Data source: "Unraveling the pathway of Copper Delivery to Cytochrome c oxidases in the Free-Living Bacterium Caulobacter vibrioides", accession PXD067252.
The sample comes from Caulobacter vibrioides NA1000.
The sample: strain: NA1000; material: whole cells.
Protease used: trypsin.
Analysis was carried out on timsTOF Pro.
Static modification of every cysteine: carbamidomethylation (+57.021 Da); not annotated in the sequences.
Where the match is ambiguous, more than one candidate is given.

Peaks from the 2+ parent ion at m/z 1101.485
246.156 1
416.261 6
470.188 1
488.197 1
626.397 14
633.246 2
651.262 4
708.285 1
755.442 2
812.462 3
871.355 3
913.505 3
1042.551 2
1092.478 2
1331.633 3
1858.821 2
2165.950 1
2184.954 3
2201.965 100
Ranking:
1. VEDGSYGYCEETGEPIGLAR, probability 99%
Modifications: only the fixed ones
Elemental formula: C93H140N24O36S
Calculated monoisotopic mass: 2200.9583 Da
Bonds covered: 12 of 19
Protein's organism: Caulobacter vibrioides
Annotation: {"246.16": "y2", "416.26": "y4", "470.19": "b5-H2O", "488.20": "b5", "626.40": "y6", "633.25": "b6-H2O", "651.26": "b6", "708.29": "b7", "755.44": "y7", "812.46": "y8", "913.51": "y9", "1042.55": "y10", "1092.48": "parent-H2O++", "1331.63": "y12", "1858.82": "y17", "2201.97": "parent"}